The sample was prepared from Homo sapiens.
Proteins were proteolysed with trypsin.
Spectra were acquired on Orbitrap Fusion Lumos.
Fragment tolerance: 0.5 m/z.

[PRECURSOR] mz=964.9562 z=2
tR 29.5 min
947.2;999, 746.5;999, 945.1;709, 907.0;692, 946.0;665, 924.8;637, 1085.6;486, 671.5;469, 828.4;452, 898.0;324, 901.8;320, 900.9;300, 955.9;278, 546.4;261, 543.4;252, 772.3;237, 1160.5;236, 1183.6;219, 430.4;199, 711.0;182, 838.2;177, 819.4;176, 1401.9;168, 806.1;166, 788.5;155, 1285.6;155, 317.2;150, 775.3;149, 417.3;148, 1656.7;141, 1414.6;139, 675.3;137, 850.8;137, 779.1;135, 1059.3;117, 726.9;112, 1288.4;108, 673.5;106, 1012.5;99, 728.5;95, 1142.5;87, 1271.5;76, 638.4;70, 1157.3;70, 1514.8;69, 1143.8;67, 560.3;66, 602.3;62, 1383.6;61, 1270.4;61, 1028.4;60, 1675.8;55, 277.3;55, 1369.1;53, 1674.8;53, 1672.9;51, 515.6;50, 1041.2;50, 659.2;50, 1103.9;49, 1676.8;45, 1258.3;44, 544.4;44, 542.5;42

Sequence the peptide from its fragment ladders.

The precursor sits at m/z 964.9562 with charge 2+, so the neutral mass is 1927.898 Da.

Series: y; read from: C-terminus; start: water plus a proton (19.018):
y(n) 417.3: +398.3 = an unread stretch
y(n) 546.4: +129.1 = E
y(n) 675.3: +128.9 = E
y(n) 746.5: +71.2 = A
y(n) 1028.4: +281.9 = an unread stretch
Last y ion to MH+: 900.5 = an unread stretch

We read the b series from the N-terminus, starting from a proton (1.007):
b1 317.2: +316.2 = S with the terminal +229.16
b2 430.4: +113.2 = L/I
b3 543.4: +113.0 = L/I
b4 671.5: +128.1 = Q
b5 772.3: +100.8 = T
b6 901.8: +129.5 = E
b(n) 1183.6: +281.8 = an unread stretch
b(n) 1383.6: +200.0 = a gap (could be A + E, or L/I + S, or T + V, in either order)

These steps get as far as (+229.16)-SLLQTE[281.8 Da]AEE[398.3 Da], leaving the gaps open. L stands for leucine or isoleucine, which have the same mass.

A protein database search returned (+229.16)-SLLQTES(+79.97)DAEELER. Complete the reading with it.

Gap 281.8 -> S(+79.97)D (282.025)
Gap 398.3 -> LER (398.228)
The whole peptide comes to 1927.898 Da, against 1927.898 measured.

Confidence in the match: 99%
Annotated peaks: b1 at 317.2; y3 at 417.3; b2 at 430.4; a3 at 515.6; b3 at 543.4; b3 13C at 544.4; y4 at 546.4; b4 at 671.5; y5 at 675.3; y6-H2O at 728.5; y6 at 746.5; b5 at 772.3; b6 at 901.8; parent-H2O++ at 955.9; y8 at 1028.4; b8-H3PO4 at 1085.6; y10-H3PO4 at 1160.5; b8 at 1183.6; b10-H3PO4 at 1285.6; b10 at 1383.6; y12-H3PO4 at 1401.9; b11-H3PO4 at 1414.6; y13-H3PO4 at 1514.8